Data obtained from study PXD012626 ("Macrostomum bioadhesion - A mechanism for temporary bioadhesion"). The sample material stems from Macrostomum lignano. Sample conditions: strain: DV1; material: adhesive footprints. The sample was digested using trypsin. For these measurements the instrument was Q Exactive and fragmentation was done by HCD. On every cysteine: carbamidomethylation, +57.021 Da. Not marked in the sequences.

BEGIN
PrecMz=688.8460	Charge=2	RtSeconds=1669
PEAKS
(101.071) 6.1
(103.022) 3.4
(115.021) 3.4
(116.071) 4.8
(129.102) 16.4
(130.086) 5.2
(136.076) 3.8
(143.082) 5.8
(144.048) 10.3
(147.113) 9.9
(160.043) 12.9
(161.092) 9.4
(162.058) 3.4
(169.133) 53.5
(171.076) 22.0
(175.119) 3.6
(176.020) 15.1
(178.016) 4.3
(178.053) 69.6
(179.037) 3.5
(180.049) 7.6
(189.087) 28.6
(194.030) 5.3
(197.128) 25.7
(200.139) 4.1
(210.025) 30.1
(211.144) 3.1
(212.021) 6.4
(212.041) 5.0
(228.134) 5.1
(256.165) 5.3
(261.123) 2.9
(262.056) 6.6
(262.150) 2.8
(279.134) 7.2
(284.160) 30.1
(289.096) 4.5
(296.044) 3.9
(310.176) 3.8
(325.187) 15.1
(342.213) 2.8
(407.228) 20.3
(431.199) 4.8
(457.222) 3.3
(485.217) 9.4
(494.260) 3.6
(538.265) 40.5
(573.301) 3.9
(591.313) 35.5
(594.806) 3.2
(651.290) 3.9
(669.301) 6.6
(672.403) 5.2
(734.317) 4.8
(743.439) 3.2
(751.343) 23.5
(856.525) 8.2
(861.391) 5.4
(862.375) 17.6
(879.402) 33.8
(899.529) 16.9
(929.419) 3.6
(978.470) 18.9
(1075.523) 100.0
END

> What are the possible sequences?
{"STIPVQCPSPYK": "almost certain"}

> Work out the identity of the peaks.
101.071: imm(Q); 129.102: y1-H2O; 130.086: y1-NH3; 136.076: imm(Y); 147.113: y1; 161.092: a2; 169.133: PV-CO internal; 171.076: b2-H2O; 189.087: b2; 197.128: PV internal; 200.139: VQ-CO internal; 211.144: IP internal; 228.134: VQ internal; 261.123: PY internal; 284.160: b3-H2O; 289.096: QC internal; 310.176: y2; 325.187: PVQ internal; 407.228: y3; 431.199: y7-H2O(2+); 485.217: PVQC internal; 494.260: y4; 538.265: y9(2+); 573.301: y5-H2O; 591.313: y5; 594.806: y10(2+); 669.301: PVQCPS internal; 734.317: y6-NH3; 751.343: y6; 861.391: y7-H2O; 862.375: y7-NH3; 879.402: y7; 978.470: y8; 1075.523: y9

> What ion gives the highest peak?
The identity of the m/z 1075.523 peak is y9: the last 9 residues (PVQCPSPYK), charge 1+.

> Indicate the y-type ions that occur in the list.
y1, y2, y3, y4, y5, y6, y7, y8, y9 and y10.

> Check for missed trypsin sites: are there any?
Zero missed sites.